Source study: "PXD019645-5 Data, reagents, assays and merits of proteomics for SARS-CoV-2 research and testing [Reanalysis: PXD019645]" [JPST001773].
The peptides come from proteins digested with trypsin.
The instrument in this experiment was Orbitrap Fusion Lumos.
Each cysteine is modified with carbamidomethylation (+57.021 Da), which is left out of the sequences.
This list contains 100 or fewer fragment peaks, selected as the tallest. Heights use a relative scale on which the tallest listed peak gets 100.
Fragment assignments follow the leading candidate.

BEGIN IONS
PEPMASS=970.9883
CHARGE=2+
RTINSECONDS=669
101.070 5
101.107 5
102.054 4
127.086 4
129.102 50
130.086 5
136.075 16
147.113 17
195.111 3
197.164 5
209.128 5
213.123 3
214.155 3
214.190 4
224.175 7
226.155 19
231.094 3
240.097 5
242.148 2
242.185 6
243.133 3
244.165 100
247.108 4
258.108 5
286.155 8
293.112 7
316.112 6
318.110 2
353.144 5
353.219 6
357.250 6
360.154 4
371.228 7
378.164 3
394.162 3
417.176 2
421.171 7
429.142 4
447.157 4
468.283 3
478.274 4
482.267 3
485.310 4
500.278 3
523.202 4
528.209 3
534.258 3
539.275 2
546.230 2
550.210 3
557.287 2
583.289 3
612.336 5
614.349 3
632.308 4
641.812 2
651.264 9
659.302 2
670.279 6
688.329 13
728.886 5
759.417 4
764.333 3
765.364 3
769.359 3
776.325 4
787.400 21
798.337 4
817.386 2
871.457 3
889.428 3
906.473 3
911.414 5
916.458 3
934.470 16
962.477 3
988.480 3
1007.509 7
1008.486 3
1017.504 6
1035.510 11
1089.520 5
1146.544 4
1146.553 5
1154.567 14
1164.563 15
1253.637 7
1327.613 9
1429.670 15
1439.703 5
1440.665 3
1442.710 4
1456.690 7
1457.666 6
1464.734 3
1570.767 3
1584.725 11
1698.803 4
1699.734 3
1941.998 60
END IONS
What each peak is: [(101.07, "imm. Q"), (101.11, "a1"), (102.05, "imm. E"), (129.10, "y1-H2O"), (130.09, "y1-NH3"), (136.08, "imm. Y"), (147.11, "y1"), (214.16, "internal QI-CO"), (214.19, "a2"), (224.18, "b2-H2O"), (226.16, "y2-H2O"), (240.10, "internal EQ-H2O"), (242.15, "internal QI"), (242.19, "b2"), (243.13, "internal LE"), (244.17, "y2"), (258.11, "internal EQ"), (293.11, "internal EY"), (316.11, "internal EEG"), (318.11, "internal EGM"), (353.22, "b3-H2O"), (357.25, "y3"), (360.15, "internal FTE-H2O"), (371.23, "b3"), (378.16, "internal FTE"), (394.16, "internal TEY"), (417.18, "internal EGMV"), (421.17, "internal YEQ"), (447.16, "internal EEGM"), (468.28, "y4-NH3"), (482.27, "b4-H2O"), (485.31, "y4"), (500.28, "b4"), (523.20, "internal TEYE"), (534.26, "internal YEQI"), (539.28, "b5-H2O"), (550.21, "internal EYEQ"), (557.29, "b5"), (614.35, "y5"), (688.33, "b6"), (759.42, "y6-H2O"), (787.40, "b7"), (889.43, "y7-NH3"), (906.47, "y7"), (916.46, "b8-H2O"), (934.47, "b8"), (962.48, "parent-NH3^2"), (1007.51, "y8"), (1017.50, "b9-H2O"), (1035.51, "b9"), (1146.55, "b10-H2O"), (1154.57, "y9"), (1164.56, "b10"), (1253.64, "y10"), (1327.61, "b11"), (1456.69, "b12"), (1570.77, "y13"), (1584.73, "b13")]
Sequence: KLEEGMVFTEYEQIPK [almost certain]
Modifications: none | Calculated monoisotopic mass: 1939.9601 Da | Precursor mass error: +1.0 ppm | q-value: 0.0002 | Neutral mass: 1939.962 Da